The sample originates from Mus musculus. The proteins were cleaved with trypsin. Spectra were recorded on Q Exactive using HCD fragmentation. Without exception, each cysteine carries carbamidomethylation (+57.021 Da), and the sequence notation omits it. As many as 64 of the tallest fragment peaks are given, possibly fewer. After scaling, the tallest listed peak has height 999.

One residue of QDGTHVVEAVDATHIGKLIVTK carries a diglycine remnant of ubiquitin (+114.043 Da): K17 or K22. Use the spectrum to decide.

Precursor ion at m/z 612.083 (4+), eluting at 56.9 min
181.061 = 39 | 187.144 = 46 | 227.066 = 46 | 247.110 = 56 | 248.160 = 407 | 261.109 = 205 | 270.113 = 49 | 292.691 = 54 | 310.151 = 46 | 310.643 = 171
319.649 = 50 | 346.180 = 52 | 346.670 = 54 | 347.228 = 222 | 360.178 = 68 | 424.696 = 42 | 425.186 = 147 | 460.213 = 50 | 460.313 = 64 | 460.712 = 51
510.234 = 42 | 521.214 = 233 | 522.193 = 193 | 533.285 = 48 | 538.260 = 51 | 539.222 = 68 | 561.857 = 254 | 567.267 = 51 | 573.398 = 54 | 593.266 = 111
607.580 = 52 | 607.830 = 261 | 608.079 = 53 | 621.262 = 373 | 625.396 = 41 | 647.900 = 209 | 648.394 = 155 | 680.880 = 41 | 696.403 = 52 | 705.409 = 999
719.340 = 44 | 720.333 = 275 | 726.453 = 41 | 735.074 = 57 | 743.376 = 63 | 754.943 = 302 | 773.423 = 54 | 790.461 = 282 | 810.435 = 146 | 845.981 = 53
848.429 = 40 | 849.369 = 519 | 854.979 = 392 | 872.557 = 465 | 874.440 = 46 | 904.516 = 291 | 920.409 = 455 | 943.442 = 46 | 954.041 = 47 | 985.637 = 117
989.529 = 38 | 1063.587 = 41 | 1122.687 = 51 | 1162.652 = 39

K17 fits y2 at 248.160, y3 at 347.228 and y4 at 460.313; the alternative, K22, fails to. The answer is K17, corresponding to QDGTHVVEAVDATHIGK[GG]LIVTK.

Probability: 99%
Peak assignments:
248.160,y2
347.228,y3
460.313,y4
573.398,y5
872.557,y7
985.637,y8
1122.687,y9
561.857,y9++
647.900,y11++
705.409,y12++
754.943,y13++
790.461,y14++
854.979,y15++
904.516,y16++
954.041,y17++
539.222,b5
270.113,b5++
319.649,b6++
696.403,y12-H2O++
845.981,y15-H2O++
227.066,b2-NH3
521.214,b5-H2O
522.193,b5-NH3
261.109,b5-H2O++
621.262,b6-NH3
310.643,b6-H2O++
719.340,b7-H2O
720.333,b7-NH3
360.178,b7-H2O++
849.369,b8-NH3
424.696,b8-H2O++
425.186,b8-NH3++
920.409,b9-NH3
460.213,b9-H2O++
460.712,b9-NH3++
567.267,b11-H2O++
607.580,p-H2O++++
607.830,p-NH3++++
310.151,internal ATH
608.079,p-NH3++++ M+1